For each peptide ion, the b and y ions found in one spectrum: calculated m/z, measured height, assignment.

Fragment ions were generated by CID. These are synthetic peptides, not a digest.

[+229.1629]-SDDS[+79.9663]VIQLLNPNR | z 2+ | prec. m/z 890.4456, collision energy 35
289.162 60 y2
317.202 80 b1
363.716 20 y6^2
386.215 490 y3
427.746 50 y7^2
432.229 130 b2
484.288 30 y8^2
500.258 549 y4
533.822 100 y9^2
547.256 270 b3
613.342 270 y5
617.321 60 y10^2
714.254 100 b4
726.426 599 y6
732.348 350 y12^2
813.323 519 b5
854.484 999 y7
926.407 400 b6
967.568 599 y8
1054.466 300 b7
1066.637 200 y9
1167.550 300 b8
1233.635 180 y10
1280.634 360 b9
1348.662 60 y11
1394.677 360 b10
1463.689 10 y12
1491.729 40 b11
1605.772 180 b12

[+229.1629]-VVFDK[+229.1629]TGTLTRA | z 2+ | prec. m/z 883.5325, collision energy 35
329.239 196 b1
347.204 21 y3
428.307 165 b2
460.288 21 y4
538.835 731 y8^2
561.336 31 y5
574.858 31 b6^2
575.375 82 b3
596.348 31 y9^2
603.368 21 b7^2
618.357 93 y6
653.892 41 b8^2
669.883 72 y10^2
690.402 937 b4
710.434 72 b9^2
719.405 216 y7
760.958 82 b10^2
839.009 299 b11^2
1047.660 62 b5
1076.662 999 y8
1148.708 41 b6
1191.689 124 y9
1205.729 31 b7
1306.777 31 b8
1338.758 216 y10
1419.861 41 b9
1437.826 258 y11
1520.909 31 b10

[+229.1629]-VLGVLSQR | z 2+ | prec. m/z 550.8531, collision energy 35
175.119 150 y1
252.150 20 y4^2
301.685 320 y5^2
303.178 40 y2
329.239 599 b1
330.195 70 y6^2
386.737 40 y7^2
390.210 70 y3
442.323 320 b2
499.344 270 b3
503.294 150 y4
598.413 709 b4
602.362 80 y5
659.383 559 y6
711.497 669 b5
772.468 999 y7
798.529 220 b6
926.587 160 b7

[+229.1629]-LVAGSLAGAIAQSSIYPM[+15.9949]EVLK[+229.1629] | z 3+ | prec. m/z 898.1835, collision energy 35
343.254 50 b1
359.239 37 y4^2
376.276 537 y1
442.323 37 b2
481.283 137 y6^2
489.360 162 y2
513.360 50 b3
562.815 312 y7^2
570.381 50 b4
588.428 150 y3
619.357 225 y8^2
657.413 100 b5
662.873 25 y9^2
706.389 62 y10^2
717.471 100 y4
770.497 125 b6
805.937 87 y12^2
841.534 212 b7
862.479 250 y13^2
864.506 137 y5
926.508 37 y15^2
961.559 537 y6
969.593 187 b9
1018.569 25 y17^2
1062.085 37 y18^2
1082.677 187 b10
1090.595 37 y19^2
1124.622 999 y7
1126.114 400 y20^2
1153.714 112 b11
1175.648 62 y21^2
1237.706 100 y8
1281.773 75 b12
1324.738 50 y9
1368.805 25 b13
1411.770 12 y10
1455.837 25 b14
1568.921 75 b15
1731.984 37 b16

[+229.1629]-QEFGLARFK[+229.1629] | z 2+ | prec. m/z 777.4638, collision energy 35
358.229 470 b1
375.745 30 y4^2
376.276 470 y1
460.798 70 y6^2
487.271 869 b2
516.295 300 b7^2
523.344 470 y2
534.332 849 y7^2
589.830 80 b8^2
598.853 719 y8^2
634.340 330 b3
679.445 160 y3
691.361 589 b4
750.482 380 y4
804.445 340 b5
863.566 130 y5
875.482 250 b6
920.588 559 y6
1031.583 280 b7
1067.656 999 y7
1178.652 310 b8
1196.699 899 y8